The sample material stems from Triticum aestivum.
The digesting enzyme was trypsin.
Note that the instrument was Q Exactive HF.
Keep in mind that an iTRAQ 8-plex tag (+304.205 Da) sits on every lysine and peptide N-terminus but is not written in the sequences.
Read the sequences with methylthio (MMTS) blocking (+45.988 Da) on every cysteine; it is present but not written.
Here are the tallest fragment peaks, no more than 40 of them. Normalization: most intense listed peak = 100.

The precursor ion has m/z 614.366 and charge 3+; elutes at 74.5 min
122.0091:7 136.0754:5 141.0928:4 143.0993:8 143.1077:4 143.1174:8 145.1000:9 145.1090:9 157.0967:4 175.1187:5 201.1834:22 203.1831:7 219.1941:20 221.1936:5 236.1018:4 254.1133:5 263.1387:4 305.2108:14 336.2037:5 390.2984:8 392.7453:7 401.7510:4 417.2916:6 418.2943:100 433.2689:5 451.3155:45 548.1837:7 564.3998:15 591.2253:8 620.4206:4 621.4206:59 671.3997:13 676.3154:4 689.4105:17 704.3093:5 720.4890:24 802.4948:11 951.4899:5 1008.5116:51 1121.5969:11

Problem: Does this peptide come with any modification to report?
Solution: Nope.

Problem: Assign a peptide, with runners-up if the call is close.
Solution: IPSSLCGIVGLK
Conf.: 99%

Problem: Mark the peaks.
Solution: 157.10 int. VG, 305.21 whole tag, 390.30 a1, 417.29 y5^2, 418.29 b1, 451.32 y1, 564.40 y2, 591.23 int. PSSLCG, 621.42 y3, 671.40 b4-18, 689.41 b4, 720.49 y4, 802.49 b5, 951.49 b6, 1008.51 b7, 1121.60 b8